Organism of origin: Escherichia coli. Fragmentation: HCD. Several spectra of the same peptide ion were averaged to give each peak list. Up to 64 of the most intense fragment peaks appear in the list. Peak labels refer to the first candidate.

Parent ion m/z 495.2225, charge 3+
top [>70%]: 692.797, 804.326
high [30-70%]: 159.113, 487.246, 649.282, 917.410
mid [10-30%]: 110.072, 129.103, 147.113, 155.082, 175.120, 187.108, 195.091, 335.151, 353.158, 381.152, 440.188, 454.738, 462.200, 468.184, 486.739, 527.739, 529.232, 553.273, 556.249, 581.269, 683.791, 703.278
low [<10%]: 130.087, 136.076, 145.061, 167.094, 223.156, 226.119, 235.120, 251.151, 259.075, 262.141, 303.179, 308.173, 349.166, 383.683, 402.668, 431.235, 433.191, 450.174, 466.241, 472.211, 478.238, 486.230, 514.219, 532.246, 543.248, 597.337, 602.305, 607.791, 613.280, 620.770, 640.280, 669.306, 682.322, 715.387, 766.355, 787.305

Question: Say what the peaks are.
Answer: 110.072 is immonium H, 145.061 is internal-SG, 159.113 is a2, 167.094 is internal-GH-CO, 175.120 is y1, 187.108 is b2, 195.091 is internal-GH, 223.156 is internal-HI-CO, 226.119 is b3-H2O, 251.151 is internal-HI, 308.173 is internal-GHI, 335.151 is y2, 381.152 is internal-GEGH, 402.668 is y6++, 433.191 is y11+++, 462.200 is y12+++, 472.211 is y3, 527.739 is y8++, 529.232 is y4, 556.249 is y9++, 620.770 is y10++, 640.280 is y11-H2O++, 649.282 is y11++, 683.791 is y12-H2O++, 692.797 is y12++, 703.278 is y5, 787.305 is y6-NH3, 804.326 is y6, 917.410 is y7

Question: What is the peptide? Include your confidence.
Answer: VSGEGHITC[+71.0371]GHC[+57.0215]R
Estimated confidence: 99%